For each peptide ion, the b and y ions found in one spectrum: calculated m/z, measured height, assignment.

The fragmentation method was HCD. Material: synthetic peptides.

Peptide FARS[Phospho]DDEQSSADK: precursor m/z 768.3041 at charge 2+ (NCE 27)
147.113 83 y1
262.140 74 y2
333.177 54 y3
375.214 39 b3
420.209 52 y4
507.241 68 y5
635.299 54 y6
657.239 47 b5
659.251 28 y11(2+)
694.770 25 y12(2+)
695.251 28 b12(2+)
764.342 100 y7
772.266 95 b6
879.369 62 y8
901.309 58 b7
1029.367 75 b8
1116.399 29 b9
1161.394 25 y10
1274.469 36 b11
1389.495 71 b12

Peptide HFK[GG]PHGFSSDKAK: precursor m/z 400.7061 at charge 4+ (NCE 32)
147.113 78 y1
173.626 12 y3(2+)
218.150 100 y2
231.140 8 y4(2+)
264.140 6 b3(2+)
274.656 10 y5(2+)
285.135 90 b2
346.245 53 y3
381.196 48 b5(2+)
391.706 61 y7(2+)
409.706 53 b6(2+)
461.272 34 y4
483.241 61 b7(2+)
488.746 34 y9(2+)
526.757 27 b8(2+)
527.273 51 b3
537.272 19 y10(2+)
548.304 39 y5
570.273 9 b9(2+)
624.325 21 b4
627.786 23 b10(2+)
635.336 57 y6
761.384 12 b5
782.404 8 y7
839.426 34 y8
1073.537 9 y10

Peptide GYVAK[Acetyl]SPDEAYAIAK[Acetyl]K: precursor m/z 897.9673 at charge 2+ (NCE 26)
147.113 3 y1
221.092 16 b2
317.218 7 y2
320.160 30 b3
388.255 23 y3
391.198 18 b4
501.340 9 y4
561.303 20 b5
572.377 9 y5
574.303 4 y10(2+)
617.819 5 y11(2+)
648.335 15 b6
702.872 7 y12(2+)
735.440 5 y6
738.391 5 y13(2+)
787.925 4 y14(2+)
806.477 5 y7
935.520 5 y8
1050.547 4 y9
1147.599 100 y10
1234.631 96 y11
1294.595 2 b12
1404.737 21 y12
1407.679 2 b13
1475.774 17 y13

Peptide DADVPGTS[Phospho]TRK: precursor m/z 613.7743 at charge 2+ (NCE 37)
147.113 2 y1
187.071 36 b2
302.098 100 b3
401.167 3 b4
404.262 6 y3
413.695 9 y7(2+)
826.382 14 y7

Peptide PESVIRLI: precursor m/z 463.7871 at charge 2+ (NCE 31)
132.102 3 y1
227.103 23 b2
314.135 7 b3
341.698 3 b6(2+)
398.240 3 b7(2+)
401.287 5 y3
413.203 1 b4
514.371 12 y4
613.440 11 y5
700.472 100 y6
829.514 68 y7

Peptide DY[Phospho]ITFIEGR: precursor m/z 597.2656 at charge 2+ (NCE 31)
175.119 7 y1
232.140 19 y2
359.064 100 b2
361.183 25 y3
472.148 17 b3
474.267 34 y4
573.196 10 b4
621.336 50 y5
720.264 1 b5
722.383 95 y6
835.467 45 y7

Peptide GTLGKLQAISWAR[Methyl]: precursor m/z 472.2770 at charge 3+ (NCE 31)
159.076 16 b2
189.135 13 y1
260.172 16 y2
267.145 2 y4(2+)
446.251 24 y3
533.283 100 y4
543.825 10 y9(2+)
570.361 4 b6
572.335 38 y10(2+)
628.877 19 y11(2+)
646.367 26 y5
698.420 6 b7
717.404 35 y6
769.457 17 b8
845.463 31 y7
958.547 22 y8